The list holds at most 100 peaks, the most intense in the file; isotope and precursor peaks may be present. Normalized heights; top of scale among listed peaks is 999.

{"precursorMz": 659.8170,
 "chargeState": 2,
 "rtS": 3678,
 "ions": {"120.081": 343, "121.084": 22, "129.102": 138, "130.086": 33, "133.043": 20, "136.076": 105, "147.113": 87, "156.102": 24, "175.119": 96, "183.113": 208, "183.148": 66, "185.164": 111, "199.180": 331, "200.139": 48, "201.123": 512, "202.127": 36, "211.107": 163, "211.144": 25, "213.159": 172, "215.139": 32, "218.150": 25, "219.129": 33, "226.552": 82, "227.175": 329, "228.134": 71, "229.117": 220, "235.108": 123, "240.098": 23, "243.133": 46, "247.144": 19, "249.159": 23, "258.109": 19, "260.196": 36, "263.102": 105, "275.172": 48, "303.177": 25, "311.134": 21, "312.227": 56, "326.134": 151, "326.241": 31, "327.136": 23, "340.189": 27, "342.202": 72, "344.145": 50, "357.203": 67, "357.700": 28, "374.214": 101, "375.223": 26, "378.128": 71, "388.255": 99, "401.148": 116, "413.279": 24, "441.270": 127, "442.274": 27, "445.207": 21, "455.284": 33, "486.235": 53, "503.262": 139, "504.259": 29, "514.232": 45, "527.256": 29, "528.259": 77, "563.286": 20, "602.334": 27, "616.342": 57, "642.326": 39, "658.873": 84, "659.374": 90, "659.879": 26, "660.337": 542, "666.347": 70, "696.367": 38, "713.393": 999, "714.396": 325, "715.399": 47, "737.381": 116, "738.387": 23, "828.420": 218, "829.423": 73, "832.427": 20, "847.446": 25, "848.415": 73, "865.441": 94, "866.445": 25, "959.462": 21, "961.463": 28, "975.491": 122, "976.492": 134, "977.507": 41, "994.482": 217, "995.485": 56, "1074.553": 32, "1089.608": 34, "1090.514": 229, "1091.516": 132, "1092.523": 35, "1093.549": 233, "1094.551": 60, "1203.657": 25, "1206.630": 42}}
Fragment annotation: 175.119 y1 +R | 303.177 y2 +Q | 374.214 y3 +A | 503.262 y4 +E | 616.342 y5 +I | 713.393 y6 +P | 357.203 y6^2 | 828.420 y7 +D | 975.491 y8 +F | 1090.514 y9 +D | 229.117 b2 +EV | 344.145 b3 +D | 486.235 y4-17 | 696.367 y6-17 | 211.107 b2-18 | 326.134 b3-18 | 201.123 a2 | 183.148 PI-28 internal | 211.144 PI internal | 215.139 IE-28 internal | 235.108 DF-28 internal | 243.133 IE internal | 263.102 DF internal | 340.189 PIE internal | 378.128 DFD internal | 120.081 Imm-F | 121.084 Imm-F iso1 | 202.127 a2 iso1 | 327.136 b3-18 iso1 | 714.396 y6 iso1 | 715.399 y6 iso2 | 829.423 y7 iso1 | 976.492 y8 iso1 | 1091.516 y9 iso1 | 1092.523 y9 iso2
Proposed sequence: EVDFDPIEAQR (firm)
Chemical formula: C57H87N15O21
Share of listed intensity explained: 50%
Bond coverage: 9 of 10
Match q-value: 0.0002
Protein match: Elongation factor G (Ferpe_0029, H9U9J8)
Observed mass: 1317.619 Da
Probable co-eluting peptide: ILVEQAYDLGAK, charge 2, m/z 660.36; its peaks: 147.113 y1 | 218.150 y2 | 227.175 b2 | 275.172 y3 | 326.241 b3 | 388.255 y4 | 455.284 b4 | 666.347 y6 | 737.381 y7 | 865.441 y8 | 994.482 y9 | 1093.549 y10 | 1206.630 y11

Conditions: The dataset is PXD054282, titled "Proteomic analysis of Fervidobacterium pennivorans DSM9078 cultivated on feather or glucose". The sample was prepared from Fervidobacterium pennivorans DSM 9078. Sample details: strain: DSM 9078; genome: CP003260. Digest: trypsin. The data come from Orbitrap Exploris 480.